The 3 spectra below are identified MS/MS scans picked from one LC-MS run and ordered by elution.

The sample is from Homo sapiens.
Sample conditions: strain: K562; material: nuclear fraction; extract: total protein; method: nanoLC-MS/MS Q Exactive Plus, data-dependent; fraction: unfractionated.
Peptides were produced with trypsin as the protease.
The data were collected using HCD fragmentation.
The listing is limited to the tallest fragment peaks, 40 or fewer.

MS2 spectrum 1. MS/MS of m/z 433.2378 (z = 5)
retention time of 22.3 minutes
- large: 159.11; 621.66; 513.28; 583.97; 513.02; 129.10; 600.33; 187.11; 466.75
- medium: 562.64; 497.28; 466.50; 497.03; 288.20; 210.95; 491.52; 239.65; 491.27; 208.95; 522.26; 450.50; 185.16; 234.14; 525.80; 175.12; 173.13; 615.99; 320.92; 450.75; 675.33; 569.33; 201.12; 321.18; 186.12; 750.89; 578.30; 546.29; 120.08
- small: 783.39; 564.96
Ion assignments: 621.66 y16+++, 583.97 y15+++, 288.20 y2, 522.26 y13+++, 175.12 y1, 173.13 a2, 675.33 y5, 201.12 b2, 546.29 y4, 564.96 y14+++
Peptide call: ISVLGKGSM[+15.9949]RDKAKEEELR (confidence 0.99)
Intensity explained: 25%
Taxon: Homo sapiens
Observed mass: 2161.153 Da

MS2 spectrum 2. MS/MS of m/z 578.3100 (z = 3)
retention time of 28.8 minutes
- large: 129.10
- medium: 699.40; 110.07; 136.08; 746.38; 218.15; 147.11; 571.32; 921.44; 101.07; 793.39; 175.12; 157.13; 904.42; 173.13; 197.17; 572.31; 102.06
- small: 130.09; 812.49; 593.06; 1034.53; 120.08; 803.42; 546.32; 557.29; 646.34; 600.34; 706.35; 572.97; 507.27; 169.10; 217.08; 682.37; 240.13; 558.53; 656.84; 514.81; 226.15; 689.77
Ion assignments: 129.10 y1-H2O, 699.40 b7, 746.38 y14++, 218.15 y2, 147.11 y1, 921.44 y8, 101.07 imm. Q, 793.39 y7, 904.42 y8-NH3, 572.31 precursor-H2O+++, 102.06 imm. E, 130.09 y1-NH3, 812.49 b8, 1034.53 y9, 546.32 y5, 646.34 y12++, 600.34 b6, 706.35 y6
Peptide call: KIEATGVIQSC[+57.0215]AKEAK (confidence 0.90)
Intensity explained: 65%
Taxon: Homo sapiens
Observed mass: 1731.908 Da

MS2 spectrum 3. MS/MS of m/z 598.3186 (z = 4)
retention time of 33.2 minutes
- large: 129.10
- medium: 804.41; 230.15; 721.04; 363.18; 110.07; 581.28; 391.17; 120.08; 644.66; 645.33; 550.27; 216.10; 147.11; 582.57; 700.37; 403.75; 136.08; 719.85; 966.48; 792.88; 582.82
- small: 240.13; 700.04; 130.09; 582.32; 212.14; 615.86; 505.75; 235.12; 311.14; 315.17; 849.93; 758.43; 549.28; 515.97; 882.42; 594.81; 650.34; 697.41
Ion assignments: 129.10 y1-H2O, 230.15 b2, 721.04 y18+++, 110.07 imm. H, 581.28 y10++, 120.08 imm. F, 644.66 y16+++, 147.11 y1, 582.57 precursor-CH4SO++++ isotope, 403.75 b7++, 136.08 imm. Y, 966.48 y16++, 792.88 y13++, 582.82 precursor-CH4SO++++ 2nd isotope, 130.09 y1-NH3, 582.32 precursor-CH4SO++++, 212.14 b2-H2O, 549.28 y10-CH4SO++
Peptide call: TKTKPHLFYIPGRM[+15.9949]C[+57.0215]PATQK (confidence 0.90)
Intensity explained: 60%
Taxon: Homo sapiens
Observed mass: 2389.245 Da